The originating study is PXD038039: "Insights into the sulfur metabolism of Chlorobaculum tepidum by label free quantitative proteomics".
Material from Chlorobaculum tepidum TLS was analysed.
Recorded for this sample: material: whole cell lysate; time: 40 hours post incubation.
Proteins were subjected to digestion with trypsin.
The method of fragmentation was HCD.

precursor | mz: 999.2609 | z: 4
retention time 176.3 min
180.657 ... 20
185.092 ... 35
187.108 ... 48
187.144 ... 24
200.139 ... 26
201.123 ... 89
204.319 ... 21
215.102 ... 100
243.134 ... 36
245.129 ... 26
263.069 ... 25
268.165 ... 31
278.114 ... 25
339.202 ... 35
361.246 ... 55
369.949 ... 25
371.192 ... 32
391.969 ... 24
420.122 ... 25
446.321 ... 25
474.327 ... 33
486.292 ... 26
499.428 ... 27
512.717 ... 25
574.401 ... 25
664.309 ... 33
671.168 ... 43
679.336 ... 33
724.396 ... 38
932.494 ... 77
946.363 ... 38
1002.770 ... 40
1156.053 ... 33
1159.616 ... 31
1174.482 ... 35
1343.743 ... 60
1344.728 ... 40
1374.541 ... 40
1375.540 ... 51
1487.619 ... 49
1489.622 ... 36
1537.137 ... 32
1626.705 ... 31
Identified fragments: y3 +TIK = 361.246; y4 +L = 474.327; y8 = 932.494; y10 +NI = 1159.616; y12 +AL = 1343.743; b2 +VD = 215.102; a2 = 187.108; internal-LPG = 268.165; internal-PGIA = 339.202; internal-EQI = 371.192
Candidate sequences:
1. VDISEDENAYHLDAELPGIAKEQIALNIEDDVLTIK | 0.60